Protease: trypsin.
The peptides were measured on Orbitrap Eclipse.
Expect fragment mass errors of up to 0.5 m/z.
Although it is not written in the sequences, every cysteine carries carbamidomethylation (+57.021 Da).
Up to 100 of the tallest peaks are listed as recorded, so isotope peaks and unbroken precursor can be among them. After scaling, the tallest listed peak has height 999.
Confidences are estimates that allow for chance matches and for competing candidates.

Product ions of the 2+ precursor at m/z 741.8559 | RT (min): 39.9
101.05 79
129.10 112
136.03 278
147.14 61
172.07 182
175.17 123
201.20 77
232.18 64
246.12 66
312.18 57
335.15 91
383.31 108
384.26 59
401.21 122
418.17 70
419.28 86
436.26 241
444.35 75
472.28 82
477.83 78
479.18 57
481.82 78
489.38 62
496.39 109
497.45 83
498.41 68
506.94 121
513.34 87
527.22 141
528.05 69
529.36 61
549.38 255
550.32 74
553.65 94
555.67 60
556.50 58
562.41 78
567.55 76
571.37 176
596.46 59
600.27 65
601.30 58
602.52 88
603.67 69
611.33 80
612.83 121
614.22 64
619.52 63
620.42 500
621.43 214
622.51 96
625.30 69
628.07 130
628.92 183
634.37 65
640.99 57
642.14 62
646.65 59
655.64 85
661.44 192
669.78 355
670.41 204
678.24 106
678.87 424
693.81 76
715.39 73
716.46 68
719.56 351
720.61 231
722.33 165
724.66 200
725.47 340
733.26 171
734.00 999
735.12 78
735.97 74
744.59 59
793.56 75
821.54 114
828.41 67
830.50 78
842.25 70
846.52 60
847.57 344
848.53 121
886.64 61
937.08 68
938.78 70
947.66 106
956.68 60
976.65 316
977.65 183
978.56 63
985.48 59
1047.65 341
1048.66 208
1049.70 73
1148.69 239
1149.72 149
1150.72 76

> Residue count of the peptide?
Peptide length = 13 residues.

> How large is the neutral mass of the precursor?
With 1.00728 as the proton mass, (m/z − 1.00728) × 2 = 1481.697 Da.

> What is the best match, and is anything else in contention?
GNYTAEQVALCTR - almost certain

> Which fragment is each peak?
172.07 (b2), 175.17 (y1), 335.15 (b3), 419.28 (b4-17 or y3-17), 436.26 (y3 or b4), 549.38 (y4), 550.32 (y4 isotope), 620.42 (y5), 621.43 (y5 isotope), 719.56 (y6), 733.26 (precursor-18^2), 830.50 (y7-17), 846.52 (b8-17), 847.57 (y7), 848.53 (y7 isotope), 976.65 (y8), 977.65 (y8 isotope), 1047.65 (y9), 1048.66 (y9 isotope), 1148.69 (y10), 1149.72 (y10 isotope)